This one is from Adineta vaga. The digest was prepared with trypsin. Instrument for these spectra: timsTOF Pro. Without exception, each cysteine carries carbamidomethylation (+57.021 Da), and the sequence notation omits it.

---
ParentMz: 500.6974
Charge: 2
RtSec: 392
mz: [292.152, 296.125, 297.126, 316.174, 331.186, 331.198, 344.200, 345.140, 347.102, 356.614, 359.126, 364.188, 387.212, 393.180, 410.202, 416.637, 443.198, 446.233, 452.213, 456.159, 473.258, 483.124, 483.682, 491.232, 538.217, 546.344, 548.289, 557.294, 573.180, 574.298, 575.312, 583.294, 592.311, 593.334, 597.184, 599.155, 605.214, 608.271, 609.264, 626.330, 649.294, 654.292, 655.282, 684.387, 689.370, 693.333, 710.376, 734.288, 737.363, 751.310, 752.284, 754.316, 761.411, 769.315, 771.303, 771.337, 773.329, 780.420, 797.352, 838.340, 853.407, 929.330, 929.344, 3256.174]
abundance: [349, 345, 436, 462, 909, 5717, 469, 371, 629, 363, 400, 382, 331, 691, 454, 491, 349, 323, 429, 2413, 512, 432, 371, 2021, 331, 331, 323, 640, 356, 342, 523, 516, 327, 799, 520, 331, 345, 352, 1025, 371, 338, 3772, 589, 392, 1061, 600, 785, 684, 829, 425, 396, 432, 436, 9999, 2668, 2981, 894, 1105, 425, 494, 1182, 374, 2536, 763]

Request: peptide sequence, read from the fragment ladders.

In neutral form, the 2+ precursor at m/z 500.6974 has a mass of 999.380 Da.

y ladder, starting at 19.018 for water plus a proton, read from the C-terminus:
y(n) 331.198: +312.180 = unidentified residues
y(n) 491.232: +160.034 = C(+57.02)
y(n) 654.292: +163.060 = Y
y(n) 769.315: +115.023 = D
y(n) 929.344: +160.029 = C(+57.02)
Remaining mass between the last y ion and MH+: 71.04 = A

These singly charged ions give only part of the sequence: ACDYC[gap 312.180].

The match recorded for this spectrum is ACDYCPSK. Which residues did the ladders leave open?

312.180 Da is PSK, whose residues add up to 312.180.
Calculated mass 999.379 Da; observed 999.380 Da.

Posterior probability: 99%
Peak assignments: 331.198: y3, 347.102: b3, 491.232: y4, 599.155: int CDYC, 654.292: y5, 751.310: y6-18, 752.284: y6-17, 769.315: y6, 929.344: y7